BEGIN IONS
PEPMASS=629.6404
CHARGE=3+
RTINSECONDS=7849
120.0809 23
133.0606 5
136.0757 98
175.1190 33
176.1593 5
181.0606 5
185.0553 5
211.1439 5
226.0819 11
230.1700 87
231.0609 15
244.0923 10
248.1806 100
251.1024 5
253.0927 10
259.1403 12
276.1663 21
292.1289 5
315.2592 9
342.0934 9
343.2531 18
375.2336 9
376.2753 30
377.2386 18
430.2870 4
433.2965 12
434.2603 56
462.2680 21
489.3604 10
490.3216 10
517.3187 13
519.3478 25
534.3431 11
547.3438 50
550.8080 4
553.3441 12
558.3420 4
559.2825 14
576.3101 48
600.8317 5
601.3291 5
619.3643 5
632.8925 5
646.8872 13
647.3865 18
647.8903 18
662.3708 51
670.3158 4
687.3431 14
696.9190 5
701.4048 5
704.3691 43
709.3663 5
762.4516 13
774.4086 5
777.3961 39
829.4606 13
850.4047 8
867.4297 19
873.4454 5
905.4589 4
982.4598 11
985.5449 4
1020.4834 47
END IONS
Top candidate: (tmt)-FGIDDQDYQNSVTR
Confidence: 99%
Also possible: none
PTMs: a TMT 6/10/11-plex tag on the N-terminus; Bond coverage: 13 of 13; Species: Homo sapiens; Stretches of unproven order: none
Annotated peaks: 175.12 -> y1, 276.17 -> y2, 375.23 -> y3, 462.27 -> y4, 576.31 -> y5, 704.37 -> y6, 867.43 -> y7, 982.46 -> y8, 377.24 -> b1, 434.26 -> b2, 547.34 -> b3, 662.37 -> b4, 777.40 -> b5, 905.46 -> b6, 1020.48 -> b7, 259.14 -> y2-NH3, 559.28 -> y5-NH3, 687.34 -> y6-NH3, 850.40 -> y7-NH3, 519.35 -> a3, 231.06 -> int. DD, 244.09 -> int. DQ, 292.13 -> int. YQ, 120.08 -> immonium F, 136.08 -> immonium Y, 230.17 -> whole tag

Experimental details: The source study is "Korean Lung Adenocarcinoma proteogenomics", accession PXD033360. Sample organism: Homo sapiens. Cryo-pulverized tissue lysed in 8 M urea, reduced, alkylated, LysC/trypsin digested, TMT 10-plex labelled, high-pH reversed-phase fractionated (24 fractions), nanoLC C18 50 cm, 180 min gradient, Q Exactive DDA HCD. Recorded for this sample: material: lung tissue; clinical group: never-smoker lung adenocarcinoma without EGFR or ALK alteration; extract: tryptic peptides, high-pH reversed-phase fraction, global proteome; fraction: 5. Digest: trypsin. The measurements used Q Exactive as the mass spectrometer and HCD for fragmentation.